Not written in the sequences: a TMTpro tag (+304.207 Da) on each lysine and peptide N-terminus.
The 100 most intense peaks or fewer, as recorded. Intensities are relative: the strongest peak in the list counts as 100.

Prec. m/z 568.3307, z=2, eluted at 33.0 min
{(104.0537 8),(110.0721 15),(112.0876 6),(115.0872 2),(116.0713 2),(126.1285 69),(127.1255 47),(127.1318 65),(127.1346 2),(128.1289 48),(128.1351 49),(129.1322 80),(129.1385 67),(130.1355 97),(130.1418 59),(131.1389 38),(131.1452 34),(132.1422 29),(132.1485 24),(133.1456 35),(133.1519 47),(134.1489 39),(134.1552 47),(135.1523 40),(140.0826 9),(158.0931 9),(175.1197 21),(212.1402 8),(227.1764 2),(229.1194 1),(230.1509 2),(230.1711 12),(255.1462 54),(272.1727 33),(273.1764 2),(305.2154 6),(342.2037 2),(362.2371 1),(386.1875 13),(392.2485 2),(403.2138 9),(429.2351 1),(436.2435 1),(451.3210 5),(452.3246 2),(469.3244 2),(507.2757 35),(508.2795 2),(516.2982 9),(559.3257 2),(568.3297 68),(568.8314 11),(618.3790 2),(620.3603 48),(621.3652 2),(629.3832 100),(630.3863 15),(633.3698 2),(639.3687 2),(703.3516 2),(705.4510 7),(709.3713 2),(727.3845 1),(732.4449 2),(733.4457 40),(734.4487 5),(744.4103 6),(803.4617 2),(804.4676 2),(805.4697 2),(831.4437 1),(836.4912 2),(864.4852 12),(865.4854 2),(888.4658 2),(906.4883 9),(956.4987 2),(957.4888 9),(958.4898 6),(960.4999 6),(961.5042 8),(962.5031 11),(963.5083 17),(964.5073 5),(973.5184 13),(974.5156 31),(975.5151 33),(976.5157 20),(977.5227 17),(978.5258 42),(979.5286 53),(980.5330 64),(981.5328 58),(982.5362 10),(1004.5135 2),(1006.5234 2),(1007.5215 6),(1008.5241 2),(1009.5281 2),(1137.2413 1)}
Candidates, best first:
1. SDLLMPR (very high, 99%)
Elemental formula: C43[13C]7H87N11[15N]2O14S; Theoretical neutral mass: 1134.6392 Da; Mass error: +6.8 ppm; Bonds covered: 6 of 6; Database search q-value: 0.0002
Fragment annotation: [(629.3832, "y5"), (130.1355, "tag reporter"), (129.1322, "tag reporter"), (126.1285, "tag reporter"), (568.3297, "prec^2"), (129.1385, "tag reporter"), (127.1318, "tag reporter"), (130.1418, "tag reporter"), (255.1462, "y2-17"), (128.1351, "tag reporter"), (128.1289, "tag reporter"), (620.3603, "b3"), (134.1552, "tag reporter"), (133.1519, "tag reporter"), (127.1255, "tag reporter"), (733.4457, "b4"), (135.1523, "tag reporter"), (134.1489, "tag reporter"), (131.1389, "tag reporter"), (507.2757, "b2"), (133.1456, "tag reporter"), (131.1452, "tag reporter"), (272.1727, "y2"), (132.1422, "tag reporter"), (132.1485, "tag reporter"), (175.1197, "y1"), (630.3863, "y5+i"), (386.1875, "y3-17"), (864.4852, "b5"), (568.8314, "prec^2+i"), (516.2982, "y4"), (158.0931, "y1-17"), (403.2138, "y3"), (104.0537, "imm. M"), (705.4510, "a4"), (112.0876, "imm. R-17"), (305.2154, "intact tag"), (744.4103, "y6"), (734.4487, "b4+i"), (621.3652, "b3+i"), (836.4912, "a5"), (127.1346, "tag reporter"), (508.2795, "b2+i"), (559.3257, "prec-18^2"), (392.2485, "b1"), (865.4854, "b5+i"), (227.1764, "internal LL"), (342.2037, "internal DLL"), (273.1764, "y2+i"), (229.1194, "internal DL"), (727.3845, "y6-17")]

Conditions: The sample originates from Mus musculus. Sample conditions: run type: fraction series; material: white adipose tissue; fraction: basic pH reverse phase fraction 34. The proteins were cleaved with trypsin. Tandem mass spectra were obtained on Q Exactive HF by means of HCD fragmentation.